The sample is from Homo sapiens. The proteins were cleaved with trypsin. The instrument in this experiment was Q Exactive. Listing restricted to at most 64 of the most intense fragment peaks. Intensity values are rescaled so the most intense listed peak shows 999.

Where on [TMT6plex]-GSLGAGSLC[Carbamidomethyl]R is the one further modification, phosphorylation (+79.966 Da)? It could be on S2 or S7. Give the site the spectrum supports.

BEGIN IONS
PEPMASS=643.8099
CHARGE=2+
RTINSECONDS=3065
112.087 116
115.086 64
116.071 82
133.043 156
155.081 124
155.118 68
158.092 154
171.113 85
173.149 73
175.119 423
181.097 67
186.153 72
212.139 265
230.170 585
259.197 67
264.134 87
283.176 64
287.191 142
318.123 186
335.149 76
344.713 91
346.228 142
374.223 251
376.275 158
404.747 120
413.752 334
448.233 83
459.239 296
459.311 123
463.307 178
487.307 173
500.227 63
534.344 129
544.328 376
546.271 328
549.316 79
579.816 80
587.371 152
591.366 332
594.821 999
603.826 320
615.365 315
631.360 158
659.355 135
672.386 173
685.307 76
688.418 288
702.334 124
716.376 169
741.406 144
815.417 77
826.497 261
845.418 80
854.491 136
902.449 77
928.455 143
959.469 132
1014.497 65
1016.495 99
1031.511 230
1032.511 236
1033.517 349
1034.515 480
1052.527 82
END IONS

The modification sits at S7, so the peptide is [TMT6plex]-GSLGAGS[Phospho]LC[Carbamidomethyl]R. S7, not S2, is consistent with b2+ at 374.223, b4+ at 544.328 and b5+ at 615.365.

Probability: 0.99
Peak labels: 175.119 y1+, 335.149 y2+, 448.233 y3+, 287.191 b1+, 374.223 b2+, 487.307 b3+, 544.328 b4+, 615.365 b5+, 672.386 b6+, 158.092 y1-NH3+, 318.123 y2-NH3+, 702.334 y7-H3PO4+, 815.417 y8-H3PO4+, 902.449 y9-H3PO4+, 741.406 b7-H3PO4+, 854.491 b8-H3PO4+, 259.197 a1+, 346.228 a2+, 459.311 a3+, 587.371 a5+, 594.821 parent-H3PO4++, 112.087 immonium R-NH3, 133.043 immonium C(cam), 230.170 tag ion